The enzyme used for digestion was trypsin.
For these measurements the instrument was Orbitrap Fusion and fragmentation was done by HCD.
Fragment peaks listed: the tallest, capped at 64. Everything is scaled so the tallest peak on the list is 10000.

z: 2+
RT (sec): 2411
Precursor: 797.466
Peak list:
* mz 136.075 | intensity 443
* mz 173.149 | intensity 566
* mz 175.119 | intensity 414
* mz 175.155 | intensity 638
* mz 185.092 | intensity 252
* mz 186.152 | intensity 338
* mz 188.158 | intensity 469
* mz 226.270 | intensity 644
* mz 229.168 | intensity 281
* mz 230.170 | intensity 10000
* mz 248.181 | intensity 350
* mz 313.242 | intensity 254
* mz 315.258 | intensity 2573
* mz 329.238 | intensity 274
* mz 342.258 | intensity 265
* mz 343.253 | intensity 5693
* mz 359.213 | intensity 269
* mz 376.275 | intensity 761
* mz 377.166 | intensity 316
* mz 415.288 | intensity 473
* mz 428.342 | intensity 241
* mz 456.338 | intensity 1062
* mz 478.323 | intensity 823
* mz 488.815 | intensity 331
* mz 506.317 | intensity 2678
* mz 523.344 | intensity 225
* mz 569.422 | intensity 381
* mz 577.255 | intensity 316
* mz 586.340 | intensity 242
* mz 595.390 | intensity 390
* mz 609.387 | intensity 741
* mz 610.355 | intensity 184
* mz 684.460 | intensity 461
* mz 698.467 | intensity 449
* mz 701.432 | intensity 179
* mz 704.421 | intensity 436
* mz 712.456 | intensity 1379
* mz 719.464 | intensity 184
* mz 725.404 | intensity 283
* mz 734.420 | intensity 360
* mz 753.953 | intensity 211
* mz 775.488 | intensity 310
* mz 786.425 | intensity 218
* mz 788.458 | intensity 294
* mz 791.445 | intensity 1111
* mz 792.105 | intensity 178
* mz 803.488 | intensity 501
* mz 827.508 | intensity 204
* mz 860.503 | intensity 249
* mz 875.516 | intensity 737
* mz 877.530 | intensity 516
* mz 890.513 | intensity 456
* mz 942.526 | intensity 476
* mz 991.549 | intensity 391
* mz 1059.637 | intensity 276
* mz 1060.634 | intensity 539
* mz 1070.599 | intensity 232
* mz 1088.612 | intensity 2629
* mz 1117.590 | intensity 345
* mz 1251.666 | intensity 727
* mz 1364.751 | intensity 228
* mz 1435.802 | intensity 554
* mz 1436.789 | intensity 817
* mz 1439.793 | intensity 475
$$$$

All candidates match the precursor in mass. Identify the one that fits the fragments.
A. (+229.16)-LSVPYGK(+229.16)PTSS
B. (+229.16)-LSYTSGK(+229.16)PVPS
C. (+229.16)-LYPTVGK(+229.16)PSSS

The answer is C. Ion types: b and y; matched: 3 for A, 2 for B and 14 for C.

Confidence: almost certain
Peak annotations:
| m/z | ion |
|---|---|
| 230.170 | intact tag |
| 343.253 | b1 |
| 506.317 | b2 |
| 1088.612 | y9 |
| 315.258 | a1 |
| 712.456 | int(PTVGK(+229.16)) |
| 791.445 | y6 |
| 478.323 | a2 |
| 609.387 | b7²⁺ |
| 1251.666 | y10 |
| 803.488 | b5 |
| 415.288 | int(GK(+229.16)) |
| 890.513 | y7 |
| 136.075 | immonium Y |
| 704.421 | b4 |
| 991.549 | y8 |
| 734.420 | y5 |
| 377.166 | y4 |
| 775.488 | a5 |
| 788.458 | p-H2O²⁺ |
| 185.092 | int(PS) |
| 860.503 | b6 |
| 1070.599 | y9-H2O |
| 701.432 | b9²⁺ |